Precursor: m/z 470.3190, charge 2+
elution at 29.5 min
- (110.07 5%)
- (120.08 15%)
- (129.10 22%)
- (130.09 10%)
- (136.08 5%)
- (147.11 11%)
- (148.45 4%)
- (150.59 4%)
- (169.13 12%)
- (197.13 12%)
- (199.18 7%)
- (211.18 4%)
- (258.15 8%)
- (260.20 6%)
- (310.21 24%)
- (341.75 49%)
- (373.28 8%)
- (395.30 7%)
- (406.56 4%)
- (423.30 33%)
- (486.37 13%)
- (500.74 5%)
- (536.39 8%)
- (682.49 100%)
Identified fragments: 129.10 = y1-H2O, 130.09 = y1-NH3, 147.11 = y1, 169.13 = PV-CO internal, 197.13 = PV internal, 258.15 = b3, 260.20 = y2, 310.21 = IPV internal, 341.75 = y6++, 373.28 = y3, 423.30 = IPVL internal, 486.37 = y4, 536.39 = PVLLI internal, 682.49 = y6
Best match: SGIPVLLIK - very high
Chemical formula: C45H82N10O11
Precursor error: +7.4 ppm
Matched intensity: 84%
Precursor neutral mass: 938.623 Da
Residues whose order the peaks leave open: S1-I3, P4-V5

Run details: Sample source (organism): Acididesulfobacillus acetoxydans. Experimental condition: strain: DSM 29876; material: cells; medium: anoxic basal medium with glycerol and yeast extract; time: mid-exponential phase; treatment: nitrate as electron acceptor (20 mM nitrate). Cleavage enzyme: trypsin. Which instrument and fragmentation? Orbitrap Exploris 480 and HCD.